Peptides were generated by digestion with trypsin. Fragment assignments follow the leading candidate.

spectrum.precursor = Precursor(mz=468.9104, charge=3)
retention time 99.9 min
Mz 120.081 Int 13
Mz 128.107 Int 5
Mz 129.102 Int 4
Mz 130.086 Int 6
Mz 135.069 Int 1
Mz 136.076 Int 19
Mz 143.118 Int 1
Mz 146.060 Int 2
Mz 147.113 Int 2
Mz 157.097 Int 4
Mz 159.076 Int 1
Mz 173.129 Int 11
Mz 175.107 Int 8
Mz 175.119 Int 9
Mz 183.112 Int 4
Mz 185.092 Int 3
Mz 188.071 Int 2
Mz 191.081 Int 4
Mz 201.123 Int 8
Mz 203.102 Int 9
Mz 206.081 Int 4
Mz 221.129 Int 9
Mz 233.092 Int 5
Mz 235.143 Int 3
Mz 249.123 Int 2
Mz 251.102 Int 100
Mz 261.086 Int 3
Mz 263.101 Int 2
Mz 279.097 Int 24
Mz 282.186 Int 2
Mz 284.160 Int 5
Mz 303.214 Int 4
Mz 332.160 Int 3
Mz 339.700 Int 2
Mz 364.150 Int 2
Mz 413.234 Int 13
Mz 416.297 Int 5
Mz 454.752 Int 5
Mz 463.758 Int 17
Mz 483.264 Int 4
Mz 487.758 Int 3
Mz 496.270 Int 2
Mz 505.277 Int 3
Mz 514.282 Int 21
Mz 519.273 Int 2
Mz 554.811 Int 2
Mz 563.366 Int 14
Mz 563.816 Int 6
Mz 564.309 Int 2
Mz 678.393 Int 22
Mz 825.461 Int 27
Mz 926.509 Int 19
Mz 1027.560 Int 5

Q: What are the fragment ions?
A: a2 at 251.102 | y6 at 825.461 | b2 at 279.097 | y5 at 678.393 | y8(2+) at 514.282 | y7 at 926.509 | Imm-Y at 136.076 | y7(2+) at 463.758 | y4 at 563.366 | y6(2+) at 413.234 | Imm-F at 120.081 | internal VT-CO at 173.129 | internal TT at 203.102 | internal TF-CO at 221.129 | y1 at 175.119 | internal VT at 201.123 | internal TT-CO at 175.107 | y9(2+) at 563.816 | y8 at 1027.560 | y3 at 416.297 | y7-H2O(2+) at 454.752 | y2 at 303.214 | internal VT-H2O at 183.112 | y8-H2O(2+) at 505.277 | b2-H2O at 261.086 | internal TT-H2O at 185.092 | y4(2+) at 282.186 | y5(2+) at 339.700 | internal FD at 263.101 | internal TF at 249.123 | y9-H2O(2+) at 554.811 | internal TFD at 364.150

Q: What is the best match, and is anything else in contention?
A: DYVTTFDFLKR
Estimated probability: 0.99
Other contenders: none close

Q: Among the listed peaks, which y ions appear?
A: y1, y2, y3, y4, y5, y6, y7, y8 and y9.

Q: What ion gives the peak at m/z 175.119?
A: The ion observed at m/z 175.119 is y1. It represents the last residue (R), charge 1+.